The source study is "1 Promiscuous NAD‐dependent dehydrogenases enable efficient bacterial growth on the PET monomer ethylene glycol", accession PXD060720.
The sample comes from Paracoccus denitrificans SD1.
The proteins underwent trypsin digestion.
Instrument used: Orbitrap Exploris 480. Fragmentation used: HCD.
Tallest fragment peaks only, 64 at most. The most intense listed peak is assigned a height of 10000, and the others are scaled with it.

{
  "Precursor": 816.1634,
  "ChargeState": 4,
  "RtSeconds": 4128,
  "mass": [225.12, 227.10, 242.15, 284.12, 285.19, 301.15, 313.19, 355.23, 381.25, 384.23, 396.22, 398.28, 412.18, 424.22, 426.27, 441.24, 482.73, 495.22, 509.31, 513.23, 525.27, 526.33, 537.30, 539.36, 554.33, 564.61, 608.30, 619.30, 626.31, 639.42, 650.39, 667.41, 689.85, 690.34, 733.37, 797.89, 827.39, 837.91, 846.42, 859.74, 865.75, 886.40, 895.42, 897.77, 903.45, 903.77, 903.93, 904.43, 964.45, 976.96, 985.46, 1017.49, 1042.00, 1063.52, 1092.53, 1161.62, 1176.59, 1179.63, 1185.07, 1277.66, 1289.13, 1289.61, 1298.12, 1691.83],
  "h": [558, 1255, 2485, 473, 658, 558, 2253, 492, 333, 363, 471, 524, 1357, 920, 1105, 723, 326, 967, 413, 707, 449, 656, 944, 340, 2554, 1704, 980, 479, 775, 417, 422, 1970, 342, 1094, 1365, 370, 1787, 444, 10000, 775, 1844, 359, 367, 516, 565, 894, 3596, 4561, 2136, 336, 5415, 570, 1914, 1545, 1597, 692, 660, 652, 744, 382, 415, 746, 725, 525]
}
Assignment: LQAAGILPEGQTLYDPESTTIVHHANQAMR (99%)
Formula: C141H225N41O46S
Calculated monoisotopic mass: 3260.6248 Da
Precursor error: -0.1 ppm
Intensity explained: 87%
Bond coverage: 21 of 29
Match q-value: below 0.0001
Source protein: Protein translocase subunit SecA (secA, A1B592)
Position in protein: 276-305
Species: Paracoccus denitrificans
Marked peaks:
846.42	y15++
985.46	y17++
904.43	y16++ isotope
903.93	y16++
554.33	b6
242.15	b2
313.19	b3
964.45	y8
667.41	b7
1042.00	y18++
865.75	y23+++
827.39	y7
564.61	y15+++
1092.53	y19++
1063.52	y9
733.37	y13++
412.18	int(PEGQ)
227.10	int(PE)
690.34	y6
537.30	b6-NH3
424.22	b5-NH3
626.31	int(PEGQTL)
1289.61	y23-NH3++
1185.07	y21++
1298.12	y23++
441.24	b5
513.23	int(PEGQT)
1161.62	b12-H2O
285.19	a3
526.33	a6
1179.63	b12
903.45	y24+++
225.12	b2-NH3
1691.83	y15
355.23	int(AGIL)
619.30	y5
284.12	int(PEG)
837.91	y15-NH3++
650.39	b7-NH3
639.42	a7
1277.66	y11
797.89	y14++
895.42	y16-NH3++
384.23	b4
689.85	y12++
381.25	int(GILP)
482.73	y8++